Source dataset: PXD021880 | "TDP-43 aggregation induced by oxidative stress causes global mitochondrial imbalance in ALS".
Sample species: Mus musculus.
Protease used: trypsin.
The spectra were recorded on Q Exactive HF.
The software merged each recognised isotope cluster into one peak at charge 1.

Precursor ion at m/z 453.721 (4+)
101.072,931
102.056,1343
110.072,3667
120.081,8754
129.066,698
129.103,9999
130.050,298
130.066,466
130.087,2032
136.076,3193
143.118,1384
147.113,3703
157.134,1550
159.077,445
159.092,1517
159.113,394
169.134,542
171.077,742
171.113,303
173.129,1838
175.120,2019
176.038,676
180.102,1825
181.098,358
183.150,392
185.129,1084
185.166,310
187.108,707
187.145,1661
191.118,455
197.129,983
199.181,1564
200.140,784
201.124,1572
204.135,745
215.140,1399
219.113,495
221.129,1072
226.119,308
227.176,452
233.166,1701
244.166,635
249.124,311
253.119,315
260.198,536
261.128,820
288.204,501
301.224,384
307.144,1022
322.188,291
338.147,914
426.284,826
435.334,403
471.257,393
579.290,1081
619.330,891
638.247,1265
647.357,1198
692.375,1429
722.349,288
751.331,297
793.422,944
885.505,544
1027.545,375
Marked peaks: Imm-E at 102.056, Imm-H at 110.072, Imm-F at 120.081, y1-H2O at 129.103, y1-NH3 at 130.087, y1 at 147.113, a2 at 221.129, b2 at 249.124, y2 at 307.144, internal-AEH at 338.147, y5 at 638.247, y6 at 751.331
Possible peptides:
1) TFKTVFAEHISDEC[Carbamidomethyl]K, probable, 90%
Formula: C80H122N20O26S
Matched intensity: 43%
Cleavages seen: 5 of 14
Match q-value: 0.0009
Source protein: Large ribosomal subunit protein uL3 (Rpl3, P27659)
Order not fixed by the main ion series: T1-F2, K3-H9, S11-E13